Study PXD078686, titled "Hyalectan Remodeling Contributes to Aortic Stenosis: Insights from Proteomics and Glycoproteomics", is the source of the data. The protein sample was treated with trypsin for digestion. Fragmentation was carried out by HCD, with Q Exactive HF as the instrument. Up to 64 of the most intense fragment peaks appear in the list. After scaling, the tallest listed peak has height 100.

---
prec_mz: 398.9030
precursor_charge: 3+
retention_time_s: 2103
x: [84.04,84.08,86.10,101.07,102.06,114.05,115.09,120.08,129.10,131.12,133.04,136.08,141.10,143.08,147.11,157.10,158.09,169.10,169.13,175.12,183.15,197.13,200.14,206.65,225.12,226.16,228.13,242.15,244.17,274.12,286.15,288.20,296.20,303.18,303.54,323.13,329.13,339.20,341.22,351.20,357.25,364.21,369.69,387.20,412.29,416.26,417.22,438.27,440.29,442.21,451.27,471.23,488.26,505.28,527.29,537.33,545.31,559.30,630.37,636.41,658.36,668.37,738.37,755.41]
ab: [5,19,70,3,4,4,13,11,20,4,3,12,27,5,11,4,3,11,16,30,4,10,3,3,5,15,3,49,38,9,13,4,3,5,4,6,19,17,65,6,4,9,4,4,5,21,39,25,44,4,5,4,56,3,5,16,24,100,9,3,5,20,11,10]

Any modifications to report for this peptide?
None.

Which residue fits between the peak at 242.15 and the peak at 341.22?
A difference of 99.07 is observed; it matches valine (V), residue mass 99.07.

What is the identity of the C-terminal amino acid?
Arginine (R).

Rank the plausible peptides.
LQVVPVAANQR, probability 0.99

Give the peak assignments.
y1: 175.12
y2: 303.18
y3: 417.22
y4: 488.26
y5: 559.30
y6: 658.36
y7: 755.41
b2: 242.15
b3: 341.22
b4: 440.29
b5: 537.33
b6: 636.41
y1-NH3: 158.09
y2-NH3: 286.15
y4-NH3: 471.23
b2-NH3: 225.12
a4: 412.29
int(AA-CO): 115.09
int(AA): 143.08
int(VP-CO): 169.13
int(VP): 197.13
int(QV-CO): 200.14
int(QV): 228.13
int(VVP): 296.20
int(PVAA): 339.20
immonium Q-NH3: 84.04
immonium L/I: 86.10
immonium Q: 101.07

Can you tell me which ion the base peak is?
At m/z 559.30: y5, corresponding to the last 5 residues (AANQR), charge 1+.

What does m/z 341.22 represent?
m/z 341.22: b3, the first 3 residues (LQV), charge 1+.

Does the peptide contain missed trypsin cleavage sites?
Zero missed sites.